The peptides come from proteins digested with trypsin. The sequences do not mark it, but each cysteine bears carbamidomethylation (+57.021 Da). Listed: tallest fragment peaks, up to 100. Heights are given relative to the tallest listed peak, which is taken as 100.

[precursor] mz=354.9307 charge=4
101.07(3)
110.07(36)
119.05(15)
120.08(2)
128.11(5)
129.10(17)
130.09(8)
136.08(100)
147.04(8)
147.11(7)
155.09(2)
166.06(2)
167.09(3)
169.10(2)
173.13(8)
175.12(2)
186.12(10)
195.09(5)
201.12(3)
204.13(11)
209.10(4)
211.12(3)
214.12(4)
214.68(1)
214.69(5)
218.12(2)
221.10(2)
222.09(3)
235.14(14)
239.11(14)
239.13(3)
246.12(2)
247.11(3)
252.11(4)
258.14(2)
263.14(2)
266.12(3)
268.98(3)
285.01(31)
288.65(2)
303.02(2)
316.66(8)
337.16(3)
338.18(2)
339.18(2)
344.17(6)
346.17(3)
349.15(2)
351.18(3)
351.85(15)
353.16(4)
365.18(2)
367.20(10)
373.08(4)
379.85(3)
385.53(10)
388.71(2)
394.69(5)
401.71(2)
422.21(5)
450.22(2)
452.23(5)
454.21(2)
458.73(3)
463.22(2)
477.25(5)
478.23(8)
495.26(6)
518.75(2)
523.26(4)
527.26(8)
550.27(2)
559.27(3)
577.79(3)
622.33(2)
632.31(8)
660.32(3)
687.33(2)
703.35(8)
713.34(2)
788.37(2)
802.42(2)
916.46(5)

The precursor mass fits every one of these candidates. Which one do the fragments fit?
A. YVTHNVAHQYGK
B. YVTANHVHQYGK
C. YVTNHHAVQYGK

Answer: A
b and y ions with a match: 16 for A, 11 for B and 12 for C.

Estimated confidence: firm, 99%
Ions assigned: y1 at 147.11, y2 at 204.13, y3 at 367.20, y4 at 495.26, y5 at 632.31, y5^2 at 316.66, y6 at 703.35, y7 at 802.42, y7^2 at 401.71, y8 at 916.46, y8^2 at 458.73, y9^2 at 527.26, y9^3 at 351.85, y10^2 at 577.79, y10^3 at 385.53, b2 at 263.14, y1-H2O at 129.10, y1-NH3 at 130.09, y2-H2O at 186.12, y4-H2O at 477.25, y4-NH3 at 478.23, y8-NH3^2 at 450.22, y9-NH3^2 at 518.75, a2 at 235.14, int VT-CO at 173.13, int VT at 201.12, int AH at 209.10, int TH-CO at 211.12, int NV at 214.12, int TH-H2O at 221.10, int TH at 239.11, int HN at 252.11, int HQ at 266.12, int AHQ at 337.16, int VTH at 338.18, int QYG at 349.15, int HNV at 351.18, int THN at 353.16, int HNVA at 422.21, int VTHN at 452.23, Imm-Q at 101.07, Imm-H at 110.07, Imm-Y at 136.08